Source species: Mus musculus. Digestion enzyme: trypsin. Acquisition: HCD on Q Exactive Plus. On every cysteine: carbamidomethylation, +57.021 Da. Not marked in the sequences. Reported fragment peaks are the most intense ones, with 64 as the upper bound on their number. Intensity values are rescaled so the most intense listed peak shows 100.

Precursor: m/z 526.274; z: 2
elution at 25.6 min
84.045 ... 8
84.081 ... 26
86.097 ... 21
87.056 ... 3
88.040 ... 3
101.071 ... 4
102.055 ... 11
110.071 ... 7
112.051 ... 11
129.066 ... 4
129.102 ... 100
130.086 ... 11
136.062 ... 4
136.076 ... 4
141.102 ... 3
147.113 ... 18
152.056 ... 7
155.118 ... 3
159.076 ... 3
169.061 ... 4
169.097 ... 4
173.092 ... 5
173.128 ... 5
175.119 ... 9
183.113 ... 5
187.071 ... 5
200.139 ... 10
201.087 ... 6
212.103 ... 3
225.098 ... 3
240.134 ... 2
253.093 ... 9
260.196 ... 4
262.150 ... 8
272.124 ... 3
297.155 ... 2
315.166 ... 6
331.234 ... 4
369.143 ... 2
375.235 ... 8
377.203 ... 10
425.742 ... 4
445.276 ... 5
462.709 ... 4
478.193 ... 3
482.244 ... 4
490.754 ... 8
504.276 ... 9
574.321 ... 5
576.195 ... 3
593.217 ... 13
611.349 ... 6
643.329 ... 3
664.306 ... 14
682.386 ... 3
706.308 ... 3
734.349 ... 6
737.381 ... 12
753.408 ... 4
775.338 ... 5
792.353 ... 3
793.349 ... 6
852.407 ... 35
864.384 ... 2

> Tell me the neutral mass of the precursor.
It is 1050.533 Da, since (m/z − 1.00728) × 2 gives that value.

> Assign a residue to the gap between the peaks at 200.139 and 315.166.
Observed 115.027, residue mass 115.027, matched to aspartate (D).

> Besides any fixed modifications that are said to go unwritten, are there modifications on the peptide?
Modifications to report: none.

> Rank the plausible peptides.
AKDYENAIK
Posterior probability: 0.99

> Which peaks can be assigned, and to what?
84.045 is Imm-E-H2O | 84.081 is Imm-K-NH3 | 86.097 is Imm-L/I | 87.056 is Imm-N | 88.040 is Imm-D | 102.055 is Imm-E | 129.102 is y1-H2O+ | 130.086 is y1-NH3+ | 136.076 is Imm-Y | 147.113 is y1+ | 183.113 is b2-NH3+ | 200.139 is b2+ | 260.196 is y2+ | 297.155 is b3-H2O+ | 315.166 is b3+ | 331.234 is y3+ | 445.276 is y4+ | 478.193 is internal YENA | 482.244 is y8-NH3++ | 490.754 is y8++ | 574.321 is y5+ | 737.381 is y6+ | 792.353 is b7+ | 852.407 is y7+

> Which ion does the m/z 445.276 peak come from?
You are looking at y4+ at m/z 445.276, which corresponds to the last 4 residues (NAIK), charge 1+.